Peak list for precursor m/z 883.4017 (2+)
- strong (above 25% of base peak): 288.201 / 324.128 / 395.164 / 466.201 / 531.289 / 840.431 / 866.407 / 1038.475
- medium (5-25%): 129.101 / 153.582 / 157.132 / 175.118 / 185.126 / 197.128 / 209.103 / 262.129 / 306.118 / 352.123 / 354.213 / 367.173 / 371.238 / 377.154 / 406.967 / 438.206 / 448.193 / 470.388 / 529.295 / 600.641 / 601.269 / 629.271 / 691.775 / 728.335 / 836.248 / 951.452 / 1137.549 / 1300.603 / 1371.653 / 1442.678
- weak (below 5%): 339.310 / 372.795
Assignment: ADHAAYVSSFADAGDLR
ID confidence: 90%
Chemical formula: C76H112N22O27
Error: -10.1 ppm
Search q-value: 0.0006
Measured neutral mass: 1764.789 Da
Order not fixed by the main ion series: A1-H3, S9-D12, A13-D15
Identified fragments: {"y1": 175.118, "HA internal": 209.103, "y2": 288.201, "b3-H2O": 306.118, "b3": 324.128, "a4": 367.173, "b4-H2O": 377.154, "b4": 395.164, "a5": 438.206, "b5-H2O": 448.193, "b5": 466.201, "y5": 531.289, "a6": 601.269, "b6": 629.271, "b7": 728.335, "y9": 951.452, "y10": 1038.475, "y11": 1137.549, "y12": 1300.603, "y13": 1371.653, "y14": 1442.678}

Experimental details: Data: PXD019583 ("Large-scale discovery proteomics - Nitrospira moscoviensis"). Sample species: Nitrospira moscoviensis. Sample conditions: run type: fraction series; strain: M-1; genome: NZ_CP011801.1; material: cells; medium: NOB mineral salts medium with nitrite; setting: membrane bioreactor, steady state; extract: soluble protein fraction, high pH reversed-phase fractionated; fraction: high pH fraction 3. For digestion, trypsin was used. The instrument used was Q Exactive.